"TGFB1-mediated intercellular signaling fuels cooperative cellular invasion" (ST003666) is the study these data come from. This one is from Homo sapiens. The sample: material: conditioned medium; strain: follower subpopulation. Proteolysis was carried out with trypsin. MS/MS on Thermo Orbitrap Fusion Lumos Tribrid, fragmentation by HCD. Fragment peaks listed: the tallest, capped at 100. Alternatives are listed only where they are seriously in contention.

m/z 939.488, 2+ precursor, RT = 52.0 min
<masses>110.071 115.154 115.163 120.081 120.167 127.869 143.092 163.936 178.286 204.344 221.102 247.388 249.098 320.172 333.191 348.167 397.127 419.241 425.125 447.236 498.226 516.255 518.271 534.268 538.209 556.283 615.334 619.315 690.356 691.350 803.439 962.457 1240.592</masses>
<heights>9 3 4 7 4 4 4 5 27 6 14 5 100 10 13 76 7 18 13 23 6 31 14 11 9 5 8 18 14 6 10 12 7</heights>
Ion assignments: 110.071 is Imm-H, 221.102 is a2, 249.098 is b2, 320.172 is a3, 333.191 is y2, 348.167 is b3, 419.241 is a4, 447.236 is b4, 516.255 is b5-H2O, 518.271 is y4, 534.268 is b5, 619.315 is y5, 690.356 is y6, 803.439 is y7, 962.457 is b9
Plausible peptides:
1. [Gln->pyro-Glu]-QHVVSVEEALLATGQWK (99%)
Modifications: cyclisation to pyroglutamate on the N-terminus; Elemental formula: C85H132N22O26; Matched intensity: 74%; Backbone bonds with an ion: 10 of 16; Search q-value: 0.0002; From protein: Thrombospondin-1 (THBS1, P07996); Protein's organism: Homo sapiens; Precursor neutral mass: 1876.961 Da